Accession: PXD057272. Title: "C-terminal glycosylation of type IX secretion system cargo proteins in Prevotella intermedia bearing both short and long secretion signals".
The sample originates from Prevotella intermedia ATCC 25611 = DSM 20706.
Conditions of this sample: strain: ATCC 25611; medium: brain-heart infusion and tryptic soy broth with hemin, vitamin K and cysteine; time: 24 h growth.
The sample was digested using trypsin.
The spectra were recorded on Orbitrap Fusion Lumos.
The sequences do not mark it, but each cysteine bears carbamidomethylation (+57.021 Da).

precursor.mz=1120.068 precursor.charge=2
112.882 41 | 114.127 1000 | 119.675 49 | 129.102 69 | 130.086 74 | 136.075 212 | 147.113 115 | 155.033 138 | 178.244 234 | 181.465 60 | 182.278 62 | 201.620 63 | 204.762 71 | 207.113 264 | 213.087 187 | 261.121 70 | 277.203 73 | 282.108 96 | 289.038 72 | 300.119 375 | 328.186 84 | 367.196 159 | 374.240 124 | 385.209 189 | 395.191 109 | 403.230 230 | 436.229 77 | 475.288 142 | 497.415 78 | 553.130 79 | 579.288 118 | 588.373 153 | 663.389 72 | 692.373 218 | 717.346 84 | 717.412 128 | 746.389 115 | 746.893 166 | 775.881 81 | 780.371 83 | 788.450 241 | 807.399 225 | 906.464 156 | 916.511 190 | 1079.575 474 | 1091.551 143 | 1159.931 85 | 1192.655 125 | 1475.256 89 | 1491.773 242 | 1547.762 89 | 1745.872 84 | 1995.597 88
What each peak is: 129.10 is y1-H2O, 130.09 is y1-NH3, 136.08 is imm(Y), 147.11 is y1, 282.11 is int PDS-H2O, 300.12 is int PDS, 374.24 is y3, 475.29 is y4, 588.37 is y5, 717.35 is b13-H2O(2+), 717.41 is y6, 746.39 is y13(2+), 746.89 is y13(2+) M+1, 788.45 is y7, 916.51 is y8, 1079.58 is y9, 1192.66 is y10, 1491.77 is y13
Call: AANEKAYPDSIYQAELTNIK
Assignment confidence: 99%
Modified residues: none | Molecular formula: C99H155N25O34 | Calculated monoisotopic mass: 2238.1168 Da | Backbone bonds with an ion: 10 of 19 | Precursor neutral mass: 2238.121 Da | Order not fixed by the main ion series: A1-Y7, P8-S10, N18-I19